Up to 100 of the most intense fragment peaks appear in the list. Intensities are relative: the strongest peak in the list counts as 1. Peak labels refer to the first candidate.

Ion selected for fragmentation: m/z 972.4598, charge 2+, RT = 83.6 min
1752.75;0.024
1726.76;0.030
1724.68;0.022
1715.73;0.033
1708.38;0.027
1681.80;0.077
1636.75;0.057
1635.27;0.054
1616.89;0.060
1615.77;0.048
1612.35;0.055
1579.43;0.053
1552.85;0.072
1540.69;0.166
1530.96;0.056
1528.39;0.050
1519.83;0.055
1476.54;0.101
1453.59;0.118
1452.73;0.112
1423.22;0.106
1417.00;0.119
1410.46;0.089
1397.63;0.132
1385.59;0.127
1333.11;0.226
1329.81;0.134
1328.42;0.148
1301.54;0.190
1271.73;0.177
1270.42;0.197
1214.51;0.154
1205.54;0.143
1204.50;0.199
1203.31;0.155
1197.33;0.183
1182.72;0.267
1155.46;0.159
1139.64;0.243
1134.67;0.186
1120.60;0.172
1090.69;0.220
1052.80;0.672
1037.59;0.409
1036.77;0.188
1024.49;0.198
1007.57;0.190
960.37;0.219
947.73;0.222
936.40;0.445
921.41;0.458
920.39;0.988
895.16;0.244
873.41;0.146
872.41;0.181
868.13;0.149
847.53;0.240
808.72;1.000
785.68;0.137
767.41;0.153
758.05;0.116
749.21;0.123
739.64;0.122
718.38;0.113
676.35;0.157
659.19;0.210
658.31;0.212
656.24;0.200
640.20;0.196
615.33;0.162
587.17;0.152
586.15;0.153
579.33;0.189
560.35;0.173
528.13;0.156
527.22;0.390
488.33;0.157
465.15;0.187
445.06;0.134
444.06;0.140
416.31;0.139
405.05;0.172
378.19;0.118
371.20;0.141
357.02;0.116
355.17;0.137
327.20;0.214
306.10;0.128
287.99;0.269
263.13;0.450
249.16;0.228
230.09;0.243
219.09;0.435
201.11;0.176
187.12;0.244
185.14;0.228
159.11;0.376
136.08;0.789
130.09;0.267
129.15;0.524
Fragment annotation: 201.11: b2-H2O; 219.09: b2; 263.13: y2; 287.99: b3-H2O; 306.10: b3; 405.05: b4; 579.33: b6; 920.39: y8; 921.41: y8 isotope; 1024.49: b10; 1452.73: y13; 1453.59: y13 isotope; 1681.80: b16
Match: M(ox)ASVSSGM(ox)QLPPGFKMPF
ID confidence: 0.50
Competing matches: M(ox)ASVSSGMQLPPGFKM(ox)PF [0.40]
The site of the modification is ambiguous.
Measured neutral mass: 1942.905 Da

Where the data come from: Digested with trypsin. Spectra from Orbitrap Fusion, fragmentation method HCD. Expect fragment mass errors of up to 0.5 m/z.